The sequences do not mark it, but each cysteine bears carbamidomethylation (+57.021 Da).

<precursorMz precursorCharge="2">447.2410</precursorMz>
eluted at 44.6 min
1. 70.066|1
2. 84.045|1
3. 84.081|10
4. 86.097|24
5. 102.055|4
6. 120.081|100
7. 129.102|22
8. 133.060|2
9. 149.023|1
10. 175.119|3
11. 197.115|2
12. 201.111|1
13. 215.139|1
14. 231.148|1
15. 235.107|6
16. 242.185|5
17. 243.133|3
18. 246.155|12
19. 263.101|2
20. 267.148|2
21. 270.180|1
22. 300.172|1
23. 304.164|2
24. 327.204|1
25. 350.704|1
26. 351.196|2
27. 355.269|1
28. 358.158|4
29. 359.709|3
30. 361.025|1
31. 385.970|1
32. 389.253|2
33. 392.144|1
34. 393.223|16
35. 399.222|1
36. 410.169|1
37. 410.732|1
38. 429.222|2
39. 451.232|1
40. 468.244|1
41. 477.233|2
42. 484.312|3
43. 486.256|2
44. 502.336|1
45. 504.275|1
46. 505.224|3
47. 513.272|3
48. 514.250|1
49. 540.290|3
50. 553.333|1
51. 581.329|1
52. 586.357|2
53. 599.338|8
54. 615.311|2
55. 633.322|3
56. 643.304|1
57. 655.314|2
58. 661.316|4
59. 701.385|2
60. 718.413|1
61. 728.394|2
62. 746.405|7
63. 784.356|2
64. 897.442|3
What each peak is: 389.253 is y3 +KNK; 358.158 is b3 +EDL; 505.224 is b4 +F; 633.322 is b5 +K; 129.102 is y1-H2O; 746.405 is y6-H2O; 615.311 is b5-H2O; 102.055 is a1; 477.233 is a4; 84.045 is E-H2O immonium; 84.081 is K-NH3 immonium; 86.097 is L/I immonium; 120.081 is F immonium
Peptide matches:
1) EDLFKNK [uncertain, 55%]

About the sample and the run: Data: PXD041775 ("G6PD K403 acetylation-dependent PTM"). The sample comes from Homo sapiens. Conditions of this sample: strain: HEK293T; material: immunoprecipitated Flag-tagged G6PD (gel band); extract: anti-Flag immunoprecipitation, in-gel tryptic digest. Enzymatic digestion was performed using trypsin. Spectra were acquired by HCD fragmentation; the instrument was Q Exactive.